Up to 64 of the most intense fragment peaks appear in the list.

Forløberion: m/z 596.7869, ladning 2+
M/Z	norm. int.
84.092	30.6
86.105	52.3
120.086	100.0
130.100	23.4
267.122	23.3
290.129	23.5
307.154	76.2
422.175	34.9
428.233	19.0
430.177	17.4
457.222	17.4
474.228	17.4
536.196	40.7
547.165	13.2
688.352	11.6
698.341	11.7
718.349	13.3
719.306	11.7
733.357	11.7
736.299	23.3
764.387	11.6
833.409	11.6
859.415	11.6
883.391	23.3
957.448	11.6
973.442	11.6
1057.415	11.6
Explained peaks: 307.154 -> y2 +C(+57.02)K, 422.175 -> y3 +D, 536.196 -> y4 +N, 883.391 -> y7 +FSI, 719.306 -> y6-NH3
Best hit: (-17.03)-QVVFSINDC(+57.02)K, probability 0.90
Mods: cyclisation to pyroglutamate on the N-terminus and carbamidomethylation on C9 | Error: -0.1 ppm | Intensity explained: 28% | Bonds covered: 4 of 9 | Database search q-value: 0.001 | Neutral mass: 1191.559 Da | Order taken from the database: Q1-V3, F4-I6, C9-K10

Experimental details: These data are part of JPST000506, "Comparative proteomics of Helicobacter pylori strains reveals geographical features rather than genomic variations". Sample conditions: organism: Helicobacter pylori. Proteolysis: trypsin.